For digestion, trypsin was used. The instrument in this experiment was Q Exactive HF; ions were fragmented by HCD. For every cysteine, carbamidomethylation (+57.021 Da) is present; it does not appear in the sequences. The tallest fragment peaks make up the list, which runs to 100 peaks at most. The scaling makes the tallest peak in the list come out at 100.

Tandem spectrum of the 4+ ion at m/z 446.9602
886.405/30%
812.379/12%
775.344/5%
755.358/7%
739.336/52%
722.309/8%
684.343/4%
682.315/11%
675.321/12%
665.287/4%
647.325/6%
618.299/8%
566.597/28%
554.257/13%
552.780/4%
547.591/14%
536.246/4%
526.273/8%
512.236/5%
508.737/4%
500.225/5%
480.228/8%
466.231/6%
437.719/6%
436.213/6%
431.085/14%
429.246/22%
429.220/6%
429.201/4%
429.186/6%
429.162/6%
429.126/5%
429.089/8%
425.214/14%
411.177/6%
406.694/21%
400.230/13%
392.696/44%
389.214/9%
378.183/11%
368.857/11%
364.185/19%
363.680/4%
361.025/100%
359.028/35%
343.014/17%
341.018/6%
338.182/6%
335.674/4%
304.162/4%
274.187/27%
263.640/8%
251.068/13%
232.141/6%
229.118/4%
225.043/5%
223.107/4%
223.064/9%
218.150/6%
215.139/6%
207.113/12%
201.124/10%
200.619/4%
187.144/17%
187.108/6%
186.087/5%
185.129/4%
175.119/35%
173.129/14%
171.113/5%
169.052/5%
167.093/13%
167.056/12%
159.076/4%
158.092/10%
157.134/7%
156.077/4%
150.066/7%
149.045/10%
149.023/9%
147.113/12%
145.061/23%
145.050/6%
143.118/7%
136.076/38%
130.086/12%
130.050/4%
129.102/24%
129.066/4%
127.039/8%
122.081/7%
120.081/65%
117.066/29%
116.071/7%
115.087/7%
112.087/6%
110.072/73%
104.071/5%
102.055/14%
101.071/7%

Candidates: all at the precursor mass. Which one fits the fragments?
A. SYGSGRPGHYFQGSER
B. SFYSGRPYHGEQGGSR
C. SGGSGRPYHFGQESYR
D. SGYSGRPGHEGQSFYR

C

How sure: 99%
Matched peaks:
101.071: Imm-Q
102.055: Imm-E
110.072: Imm-H
112.087: Imm-R-NH3
117.066: a2+
120.081: Imm-F
136.076: Imm-Y
145.061: b2+
158.092: y1-NH3+
175.119: y1+
338.182: y2+
425.214: y3+
512.236: y8++
536.246: y4-H2O+
547.591: y14+++
554.257: y4+
566.597: y15+++
665.287: y5-NH3+
682.315: y5+
722.309: y6-NH3+
739.336: y6+
886.405: y7+